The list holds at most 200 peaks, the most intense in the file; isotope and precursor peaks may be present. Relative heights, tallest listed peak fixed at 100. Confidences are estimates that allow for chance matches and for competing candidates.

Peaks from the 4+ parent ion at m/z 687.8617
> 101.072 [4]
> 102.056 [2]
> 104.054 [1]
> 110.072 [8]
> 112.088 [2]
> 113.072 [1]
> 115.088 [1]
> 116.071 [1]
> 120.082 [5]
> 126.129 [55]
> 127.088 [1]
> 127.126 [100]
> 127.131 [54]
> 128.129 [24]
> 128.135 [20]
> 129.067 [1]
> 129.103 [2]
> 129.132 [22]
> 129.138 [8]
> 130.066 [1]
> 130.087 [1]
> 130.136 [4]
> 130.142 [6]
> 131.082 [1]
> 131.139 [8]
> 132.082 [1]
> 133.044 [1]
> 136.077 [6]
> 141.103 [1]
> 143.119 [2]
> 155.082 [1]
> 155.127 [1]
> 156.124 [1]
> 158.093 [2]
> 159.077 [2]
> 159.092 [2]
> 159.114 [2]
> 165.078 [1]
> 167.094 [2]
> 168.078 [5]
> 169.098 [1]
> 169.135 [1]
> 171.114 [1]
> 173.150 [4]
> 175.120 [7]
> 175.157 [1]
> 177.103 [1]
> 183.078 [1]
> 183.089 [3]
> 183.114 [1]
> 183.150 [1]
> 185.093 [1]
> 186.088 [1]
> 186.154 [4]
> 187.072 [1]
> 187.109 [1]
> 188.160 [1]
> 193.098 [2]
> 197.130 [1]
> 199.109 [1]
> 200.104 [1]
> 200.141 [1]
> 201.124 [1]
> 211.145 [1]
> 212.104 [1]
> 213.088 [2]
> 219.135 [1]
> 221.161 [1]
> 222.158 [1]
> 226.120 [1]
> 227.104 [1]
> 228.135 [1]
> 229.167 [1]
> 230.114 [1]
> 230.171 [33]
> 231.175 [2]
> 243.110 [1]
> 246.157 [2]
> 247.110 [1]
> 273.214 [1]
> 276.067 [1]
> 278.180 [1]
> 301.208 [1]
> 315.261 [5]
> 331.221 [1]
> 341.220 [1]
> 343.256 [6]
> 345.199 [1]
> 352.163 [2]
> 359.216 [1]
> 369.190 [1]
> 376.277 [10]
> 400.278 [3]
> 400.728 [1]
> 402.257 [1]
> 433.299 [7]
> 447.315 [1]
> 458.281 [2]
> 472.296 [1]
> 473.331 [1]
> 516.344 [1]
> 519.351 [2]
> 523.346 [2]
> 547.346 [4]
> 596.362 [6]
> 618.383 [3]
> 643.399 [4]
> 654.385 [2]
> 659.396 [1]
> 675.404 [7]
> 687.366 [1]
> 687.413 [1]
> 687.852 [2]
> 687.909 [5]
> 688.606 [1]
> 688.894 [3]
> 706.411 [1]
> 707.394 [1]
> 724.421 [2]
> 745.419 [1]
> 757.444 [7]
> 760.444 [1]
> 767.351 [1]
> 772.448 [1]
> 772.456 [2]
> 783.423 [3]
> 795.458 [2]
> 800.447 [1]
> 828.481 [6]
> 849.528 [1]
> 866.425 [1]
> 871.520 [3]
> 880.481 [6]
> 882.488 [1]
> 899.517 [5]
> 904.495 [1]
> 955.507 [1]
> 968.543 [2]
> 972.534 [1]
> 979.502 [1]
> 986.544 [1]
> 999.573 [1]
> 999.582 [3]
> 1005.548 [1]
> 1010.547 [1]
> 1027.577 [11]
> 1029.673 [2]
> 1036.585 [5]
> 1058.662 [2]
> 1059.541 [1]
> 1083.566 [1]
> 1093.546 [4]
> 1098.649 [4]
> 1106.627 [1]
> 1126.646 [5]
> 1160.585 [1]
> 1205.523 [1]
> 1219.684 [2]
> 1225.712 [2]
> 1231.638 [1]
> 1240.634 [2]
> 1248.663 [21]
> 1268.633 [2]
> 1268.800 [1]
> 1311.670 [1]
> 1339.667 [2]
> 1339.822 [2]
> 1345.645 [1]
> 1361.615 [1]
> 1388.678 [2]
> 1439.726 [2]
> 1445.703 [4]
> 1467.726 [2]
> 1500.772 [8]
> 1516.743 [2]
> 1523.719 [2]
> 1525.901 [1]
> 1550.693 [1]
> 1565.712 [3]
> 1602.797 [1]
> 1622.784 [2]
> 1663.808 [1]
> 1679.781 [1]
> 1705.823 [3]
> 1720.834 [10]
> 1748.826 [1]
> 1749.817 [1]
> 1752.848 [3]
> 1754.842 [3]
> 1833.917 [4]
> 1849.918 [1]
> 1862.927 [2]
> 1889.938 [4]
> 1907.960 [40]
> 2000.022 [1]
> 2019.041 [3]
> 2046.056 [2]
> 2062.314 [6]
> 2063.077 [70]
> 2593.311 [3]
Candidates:
1. [TMT6plex]-DREGLVQVVC[Carbamidomethyl]DPDRPEMFK[TMT6plex], 99%
Mods: a TMT 6/10/11-plex tag on the N-terminus, carbamidomethylation on C10 and a TMT 6/10/11-plex tag on K19 | Monoisotopic mass: 2747.4141 Da | Intensity explained: 53% | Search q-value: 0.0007 | Source protein: Aspartate--tRNA(Asp/Asn) ligase (aspS, Q0KEG8) | Organism: Cupriavidus necator | Precursor neutral mass: 2747.418 Da
Peak annotations: 376.277 [y1], 523.346 [y2], 654.385 [y3], 783.423 [y4], 880.481 [y5], 1036.585 [y6], 1248.663 [y8], 1523.719 [y10], 1622.784 [y11], 1849.918 [y13], 345.199 [b1], 800.447 [b5], 400.728 [b5(2+)], 899.517 [b6], 1027.577 [b7], 1126.646 [b8], 1225.712 [b9], 1500.772 [b11], 1231.638 [y8-NH3], 882.488 [b6-NH3], 1010.547 [b7-NH3], 772.456 [a5], 871.520 [a6], 999.582 [a7], 1098.649 [a8], 101.072 [Imm-Q], 102.056 [Imm-E], 104.054 [Imm-M], 112.088 [Imm-R-NH3], 120.082 [Imm-F], 133.044 [Imm-C(cam)], 230.171 [whole tag], 126.129 [reporter ion], 127.126 [reporter ion], 127.131 [reporter ion], 128.129 [reporter ion], 128.135 [reporter ion], 129.132 [reporter ion], 129.138 [reporter ion], 130.136 [reporter ion], 130.142 [reporter ion], 131.139 [reporter ion], 231.175 [whole tag M+1]

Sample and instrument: The sample was sourced from Cupriavidus necator H16. Sample details: strain: H16; material: cells. enzyme=trypsin. Instrument for these spectra: Q Exactive. Processing: isotope clusters collapsed and converted to charge 1; other peaks left as measured.